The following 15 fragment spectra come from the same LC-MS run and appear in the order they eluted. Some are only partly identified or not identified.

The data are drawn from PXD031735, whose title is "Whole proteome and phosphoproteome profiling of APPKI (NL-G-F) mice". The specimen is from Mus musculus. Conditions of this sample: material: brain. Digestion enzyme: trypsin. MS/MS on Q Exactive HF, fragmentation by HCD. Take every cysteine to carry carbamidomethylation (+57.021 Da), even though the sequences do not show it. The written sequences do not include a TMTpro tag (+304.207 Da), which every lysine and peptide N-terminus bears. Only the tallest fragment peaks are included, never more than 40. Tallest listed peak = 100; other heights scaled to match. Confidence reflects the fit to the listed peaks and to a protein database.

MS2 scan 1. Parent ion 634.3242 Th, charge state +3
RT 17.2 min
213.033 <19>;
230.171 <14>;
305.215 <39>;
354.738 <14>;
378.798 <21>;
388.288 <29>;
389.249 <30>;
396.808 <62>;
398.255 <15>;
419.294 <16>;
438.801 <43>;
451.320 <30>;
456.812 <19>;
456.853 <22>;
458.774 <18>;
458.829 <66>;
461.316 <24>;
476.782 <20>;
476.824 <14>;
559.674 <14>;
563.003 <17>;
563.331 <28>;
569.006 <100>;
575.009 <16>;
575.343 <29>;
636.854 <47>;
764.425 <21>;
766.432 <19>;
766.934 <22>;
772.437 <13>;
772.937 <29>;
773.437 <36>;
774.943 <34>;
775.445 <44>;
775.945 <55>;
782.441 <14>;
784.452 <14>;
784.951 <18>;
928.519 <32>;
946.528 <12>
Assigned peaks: -
Leading candidate: not identified
Observed mass: 1899.951 Da

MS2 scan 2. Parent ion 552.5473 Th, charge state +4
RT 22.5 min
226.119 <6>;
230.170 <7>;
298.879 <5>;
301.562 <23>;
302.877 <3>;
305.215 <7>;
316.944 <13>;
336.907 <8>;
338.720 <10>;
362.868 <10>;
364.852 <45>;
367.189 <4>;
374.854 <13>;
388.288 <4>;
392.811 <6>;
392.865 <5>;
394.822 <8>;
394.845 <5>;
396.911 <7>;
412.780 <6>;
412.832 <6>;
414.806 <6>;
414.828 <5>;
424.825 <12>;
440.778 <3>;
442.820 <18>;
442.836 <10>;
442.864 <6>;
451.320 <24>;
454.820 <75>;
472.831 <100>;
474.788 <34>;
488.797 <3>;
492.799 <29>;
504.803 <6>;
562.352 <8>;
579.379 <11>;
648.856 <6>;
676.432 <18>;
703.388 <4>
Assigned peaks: 451.320 [y1], 579.379 [y2], 676.432 [y3], 338.720 [y3(2+)], 412.780 [b2(2+)], 562.352 [y2-17], 504.803 [b4-98(2+)], 648.856 [b7-98(2+)], 305.215 [intact tag]
Leading candidate: SKS(ph)DNSSHPQK 70% / S(ph)KSDNSSHPQK 20% / SKSDNS(ph)SHPQK 5% / SKSDNSS(ph)HPQK 5%
Localization is not certain.
Observed mass: 2206.160 Da

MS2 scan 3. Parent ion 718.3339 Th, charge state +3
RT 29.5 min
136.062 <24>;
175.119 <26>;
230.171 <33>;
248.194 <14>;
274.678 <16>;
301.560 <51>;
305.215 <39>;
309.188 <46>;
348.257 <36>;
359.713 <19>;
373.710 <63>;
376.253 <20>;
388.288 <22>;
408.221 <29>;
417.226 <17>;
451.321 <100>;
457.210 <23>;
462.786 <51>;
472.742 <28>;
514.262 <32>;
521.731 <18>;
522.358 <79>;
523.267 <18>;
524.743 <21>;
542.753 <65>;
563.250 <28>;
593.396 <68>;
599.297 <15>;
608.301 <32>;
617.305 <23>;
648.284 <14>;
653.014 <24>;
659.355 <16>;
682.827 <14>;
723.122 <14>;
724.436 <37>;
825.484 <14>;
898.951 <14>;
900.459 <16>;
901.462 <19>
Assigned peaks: 451.321 [y1], 522.358 [y2], 593.396 [y3], 724.436 [y4], 825.484 [y5], 274.678 [b2(2+)], 309.188 [b3-98(2+)], 373.710 [b4-98(2+)], 457.210 [b5-98(2+)], 521.731 [b6-98(2+)], 305.215 [intact tag]
Leading candidate: SRS(ph)ES(ph)ETSTMAAK 90%
Elemental formula: C69[13C]14H145N19[15N]4O36P2S | Error: +1.3 ppm | Bonds covered: 6 of 12 | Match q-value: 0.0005 | Observed mass: 2151.980 Da | Residues whose order the peaks leave open: S1-R2, S3-S8

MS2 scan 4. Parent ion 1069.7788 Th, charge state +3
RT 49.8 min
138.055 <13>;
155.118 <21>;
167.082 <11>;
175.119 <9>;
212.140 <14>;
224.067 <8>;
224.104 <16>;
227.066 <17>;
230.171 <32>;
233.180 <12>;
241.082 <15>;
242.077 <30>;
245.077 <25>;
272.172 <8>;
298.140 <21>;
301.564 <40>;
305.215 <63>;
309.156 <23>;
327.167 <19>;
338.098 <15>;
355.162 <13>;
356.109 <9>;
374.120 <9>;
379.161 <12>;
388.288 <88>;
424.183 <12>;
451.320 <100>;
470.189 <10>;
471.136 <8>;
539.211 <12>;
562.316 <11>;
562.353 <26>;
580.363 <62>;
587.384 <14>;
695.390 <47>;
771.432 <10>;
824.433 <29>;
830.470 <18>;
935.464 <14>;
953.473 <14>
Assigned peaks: -
Leading candidate: unknown
Observed mass: 3206.315 Da

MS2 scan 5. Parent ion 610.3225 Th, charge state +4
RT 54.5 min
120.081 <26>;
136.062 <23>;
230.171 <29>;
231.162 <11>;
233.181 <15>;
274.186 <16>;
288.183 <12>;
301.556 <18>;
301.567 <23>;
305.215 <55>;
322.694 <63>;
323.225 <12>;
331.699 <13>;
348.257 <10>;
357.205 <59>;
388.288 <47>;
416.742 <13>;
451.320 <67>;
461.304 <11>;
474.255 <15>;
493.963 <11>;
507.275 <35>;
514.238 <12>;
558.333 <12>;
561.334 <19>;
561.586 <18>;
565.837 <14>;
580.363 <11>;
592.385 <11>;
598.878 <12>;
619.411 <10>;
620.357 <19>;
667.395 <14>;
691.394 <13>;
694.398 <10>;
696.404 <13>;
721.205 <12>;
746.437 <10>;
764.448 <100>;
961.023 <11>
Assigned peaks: 451.320 [y1], 580.363 [y2], 667.395 [y3], 764.448 [y4], 598.878 [y5(2+)], 231.162 [b1(2+)], 288.183 [b2(2+)], 746.437 [y4-18], 558.333 [b2-17], 322.694 [b3-98(2+)], 120.081 [Imm-F], 305.215 [intact tag]
Leading candidate: RNS(ph)SFS(ph)VKPSEK 50% / RNS(ph)S(ph)FSVKPSEK 40% / RNSS(ph)FS(ph)VKPSEK 10%
Localization is not certain.
Observed mass: 2437.261 Da

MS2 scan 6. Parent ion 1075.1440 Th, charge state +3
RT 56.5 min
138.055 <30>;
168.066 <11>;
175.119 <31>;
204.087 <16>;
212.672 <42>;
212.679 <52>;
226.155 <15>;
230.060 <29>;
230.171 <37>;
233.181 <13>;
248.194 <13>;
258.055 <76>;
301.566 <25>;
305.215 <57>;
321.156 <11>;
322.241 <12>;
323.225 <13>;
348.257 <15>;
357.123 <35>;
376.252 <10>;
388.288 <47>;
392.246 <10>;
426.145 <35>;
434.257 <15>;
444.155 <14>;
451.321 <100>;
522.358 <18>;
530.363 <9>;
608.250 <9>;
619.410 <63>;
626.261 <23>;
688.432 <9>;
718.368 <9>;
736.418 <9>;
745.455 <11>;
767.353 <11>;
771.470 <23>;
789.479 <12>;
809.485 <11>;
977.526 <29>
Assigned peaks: -
Leading candidate: no peptide assigned
Observed mass: 3222.410 Da

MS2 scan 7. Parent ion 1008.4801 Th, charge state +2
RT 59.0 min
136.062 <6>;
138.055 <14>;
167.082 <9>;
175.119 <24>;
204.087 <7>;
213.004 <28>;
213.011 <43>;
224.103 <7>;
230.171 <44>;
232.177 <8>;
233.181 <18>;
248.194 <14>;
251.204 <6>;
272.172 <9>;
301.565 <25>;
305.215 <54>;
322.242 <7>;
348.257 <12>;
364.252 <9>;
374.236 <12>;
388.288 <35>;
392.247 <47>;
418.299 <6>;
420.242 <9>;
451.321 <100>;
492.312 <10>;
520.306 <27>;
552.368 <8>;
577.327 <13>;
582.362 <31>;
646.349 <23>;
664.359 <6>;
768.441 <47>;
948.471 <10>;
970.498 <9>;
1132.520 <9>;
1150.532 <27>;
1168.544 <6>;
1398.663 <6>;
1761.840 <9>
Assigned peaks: 451.321 [y1], 582.362 [y2], 768.441 [y3], 970.498 [y5], 392.247 [b1], 520.306 [b2], 577.327 [b3], 664.359 [b4], 1398.663 [y10-98], 646.349 [b4-18], 948.471 [b7-98], 1150.532 [b9-98], 364.252 [a1], 492.312 [a2], 305.215 [intact tag]
Leading candidate: SQGST(ph)SNSDWMK 45% / SQGSTS(ph)NSDWMK 40%
Localization is not certain.
Observed mass: 2014.946 Da

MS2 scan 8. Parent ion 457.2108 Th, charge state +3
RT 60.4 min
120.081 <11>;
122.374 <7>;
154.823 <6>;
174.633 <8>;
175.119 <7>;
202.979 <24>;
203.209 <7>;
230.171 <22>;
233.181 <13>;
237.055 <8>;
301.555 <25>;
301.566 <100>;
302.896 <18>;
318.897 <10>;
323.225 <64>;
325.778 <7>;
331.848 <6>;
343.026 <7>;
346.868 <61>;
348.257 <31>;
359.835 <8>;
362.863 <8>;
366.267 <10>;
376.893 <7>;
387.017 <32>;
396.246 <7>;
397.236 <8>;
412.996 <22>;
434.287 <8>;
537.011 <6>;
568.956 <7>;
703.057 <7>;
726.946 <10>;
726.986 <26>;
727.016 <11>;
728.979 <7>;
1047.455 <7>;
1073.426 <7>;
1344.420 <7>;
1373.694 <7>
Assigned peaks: -
Leading candidate: no peptide assigned
Observed mass: 1368.611 Da

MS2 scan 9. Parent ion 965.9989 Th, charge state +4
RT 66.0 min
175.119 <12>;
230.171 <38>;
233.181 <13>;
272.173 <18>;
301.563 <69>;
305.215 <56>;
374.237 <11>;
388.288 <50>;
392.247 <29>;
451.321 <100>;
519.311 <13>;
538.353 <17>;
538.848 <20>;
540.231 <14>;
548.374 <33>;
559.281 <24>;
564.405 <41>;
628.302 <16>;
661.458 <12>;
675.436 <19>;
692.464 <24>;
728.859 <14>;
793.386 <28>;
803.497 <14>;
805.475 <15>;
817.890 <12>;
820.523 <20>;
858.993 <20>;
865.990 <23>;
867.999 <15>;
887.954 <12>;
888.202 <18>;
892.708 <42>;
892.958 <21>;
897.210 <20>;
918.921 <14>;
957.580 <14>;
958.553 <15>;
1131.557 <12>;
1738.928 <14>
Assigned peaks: -
Leading candidate: no peptide assigned
Observed mass: 3859.966 Da

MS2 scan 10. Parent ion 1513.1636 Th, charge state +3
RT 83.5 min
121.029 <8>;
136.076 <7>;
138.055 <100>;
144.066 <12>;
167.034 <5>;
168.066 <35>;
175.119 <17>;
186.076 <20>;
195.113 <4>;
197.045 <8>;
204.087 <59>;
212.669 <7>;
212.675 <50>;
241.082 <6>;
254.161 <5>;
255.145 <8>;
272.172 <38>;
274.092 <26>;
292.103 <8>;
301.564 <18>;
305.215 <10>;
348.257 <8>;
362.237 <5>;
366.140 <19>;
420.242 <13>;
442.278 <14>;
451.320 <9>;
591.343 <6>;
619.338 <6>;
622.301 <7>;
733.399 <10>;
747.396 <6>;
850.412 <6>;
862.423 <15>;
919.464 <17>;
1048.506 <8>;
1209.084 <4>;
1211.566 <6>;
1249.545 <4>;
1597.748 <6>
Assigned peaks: -
Leading candidate: none found
Observed mass: 4536.469 Da

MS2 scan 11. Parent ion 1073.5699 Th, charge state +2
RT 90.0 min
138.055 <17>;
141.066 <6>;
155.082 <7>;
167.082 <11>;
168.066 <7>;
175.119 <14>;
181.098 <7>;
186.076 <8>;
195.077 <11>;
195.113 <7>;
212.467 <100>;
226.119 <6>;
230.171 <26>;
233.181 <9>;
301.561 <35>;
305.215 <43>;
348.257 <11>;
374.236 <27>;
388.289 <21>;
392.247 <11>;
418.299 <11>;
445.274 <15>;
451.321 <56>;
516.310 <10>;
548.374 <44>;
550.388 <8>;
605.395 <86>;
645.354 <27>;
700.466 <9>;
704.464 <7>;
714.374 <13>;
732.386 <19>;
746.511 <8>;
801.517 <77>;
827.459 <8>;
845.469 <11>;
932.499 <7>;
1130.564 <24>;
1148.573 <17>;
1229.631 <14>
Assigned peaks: 451.321 [y1], 548.374 [y2], 605.395 [y3], 704.464 [y4], 801.517 [y5], 445.274 [b2-98], 516.310 [b3-98], 645.354 [b4-98], 732.386 [b5-98], 845.469 [b6-98], 932.499 [b7-98], 1148.573 [b9-98], 155.082 [int(GP)], 305.215 [intact tag]
Leading candidate: S(ph)AAESISESVPVGPK 98%
Elemental formula: C78[13C]14H155N18[15N]4O33P | Error: +1.7 ppm | Bonds covered: 5 of 14 | Observed mass: 2145.125 Da | Residues whose order the peaks leave open: S1-V10

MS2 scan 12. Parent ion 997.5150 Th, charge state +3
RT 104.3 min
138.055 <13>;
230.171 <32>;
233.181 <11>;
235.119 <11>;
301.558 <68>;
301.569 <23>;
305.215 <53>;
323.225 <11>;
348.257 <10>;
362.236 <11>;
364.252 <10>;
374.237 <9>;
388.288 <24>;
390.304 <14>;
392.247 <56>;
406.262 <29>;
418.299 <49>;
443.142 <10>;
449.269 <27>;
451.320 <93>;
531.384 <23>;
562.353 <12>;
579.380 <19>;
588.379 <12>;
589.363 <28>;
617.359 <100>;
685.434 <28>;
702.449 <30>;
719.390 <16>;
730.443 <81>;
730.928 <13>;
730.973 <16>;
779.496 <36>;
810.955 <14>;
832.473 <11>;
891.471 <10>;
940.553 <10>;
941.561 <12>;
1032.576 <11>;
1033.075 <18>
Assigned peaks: -
Leading candidate: unidentified
Observed mass: 2989.523 Da

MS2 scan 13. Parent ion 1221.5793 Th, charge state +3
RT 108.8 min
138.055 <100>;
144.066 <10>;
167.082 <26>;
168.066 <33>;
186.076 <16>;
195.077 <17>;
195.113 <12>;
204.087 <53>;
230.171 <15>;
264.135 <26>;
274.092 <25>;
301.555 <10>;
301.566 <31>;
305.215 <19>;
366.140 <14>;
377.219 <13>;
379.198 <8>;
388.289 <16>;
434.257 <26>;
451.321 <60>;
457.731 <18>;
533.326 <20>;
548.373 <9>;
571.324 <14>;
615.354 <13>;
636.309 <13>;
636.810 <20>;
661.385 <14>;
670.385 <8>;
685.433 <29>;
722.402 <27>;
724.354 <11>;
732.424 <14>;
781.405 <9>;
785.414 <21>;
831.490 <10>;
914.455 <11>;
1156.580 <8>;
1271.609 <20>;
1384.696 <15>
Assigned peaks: -
Leading candidate: unidentified
Observed mass: 3661.716 Da

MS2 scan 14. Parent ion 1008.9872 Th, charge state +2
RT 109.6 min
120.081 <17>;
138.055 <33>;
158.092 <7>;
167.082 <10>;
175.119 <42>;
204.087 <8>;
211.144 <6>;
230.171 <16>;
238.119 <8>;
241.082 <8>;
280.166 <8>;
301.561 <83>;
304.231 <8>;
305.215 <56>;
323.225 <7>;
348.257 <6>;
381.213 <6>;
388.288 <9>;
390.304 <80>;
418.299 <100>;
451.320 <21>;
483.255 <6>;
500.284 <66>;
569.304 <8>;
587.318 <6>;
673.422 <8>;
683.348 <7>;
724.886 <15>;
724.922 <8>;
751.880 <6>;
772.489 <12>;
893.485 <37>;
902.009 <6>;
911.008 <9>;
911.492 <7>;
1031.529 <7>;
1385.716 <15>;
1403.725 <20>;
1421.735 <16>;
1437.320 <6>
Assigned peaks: 175.119 [y1], 500.284 [y4], 418.299 [b1], 673.422 [b4], 772.489 [b5], 158.092 [y1-17], 483.255 [y4-17], 569.304 [y5-98], 683.348 [y6-98], 893.485 [y8-98], 390.304 [a1], 211.144 [int(PL)], 305.215 [intact tag]
Leading candidate: IPSAVSS(ph)PLNS(ph)PLDR 55% / IPSAVS(ph)SPLNS(ph)PLDR 15%
Localization is not certain.
Observed mass: 2015.960 Da

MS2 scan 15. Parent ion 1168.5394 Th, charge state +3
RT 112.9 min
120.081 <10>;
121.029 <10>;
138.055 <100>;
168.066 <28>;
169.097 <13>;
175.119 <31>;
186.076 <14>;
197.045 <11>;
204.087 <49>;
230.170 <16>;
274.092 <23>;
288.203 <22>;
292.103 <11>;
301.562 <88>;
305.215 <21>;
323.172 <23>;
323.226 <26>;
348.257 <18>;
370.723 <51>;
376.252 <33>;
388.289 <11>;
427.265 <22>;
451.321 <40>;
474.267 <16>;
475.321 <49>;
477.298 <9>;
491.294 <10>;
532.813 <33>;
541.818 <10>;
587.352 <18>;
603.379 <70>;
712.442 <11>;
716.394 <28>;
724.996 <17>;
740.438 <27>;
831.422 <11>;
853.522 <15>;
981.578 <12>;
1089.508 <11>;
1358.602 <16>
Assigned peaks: 175.119 [y1], 288.203 [y2], 474.267 [y4], 587.352 [y5], 716.394 [y6], 831.422 [y7], 1089.508 [y9], 376.252 [b1], 475.321 [b2], 603.379 [b3], 740.438 [b4], 370.723 [b4(2+)], 853.522 [b5], 427.265 [b5(2+)], 981.578 [b6], 491.294 [b6(2+)], 1358.602 [y12-98], 532.813 [b7-98(2+)], 348.257 [a1], 712.442 [a4], 305.215 [intact tag]
Leading candidate: AVQHLQT(ph)ISNLSENQAS(ph)EEEDELGELR 35% / AVQHLQTIS(ph)NLSENQAS(ph)EEEDELGELR 30% / AVQHLQTISNLS(ph)ENQAS(ph)EEEDELGELR 20%
Localization is not certain.
Observed mass: 3502.596 Da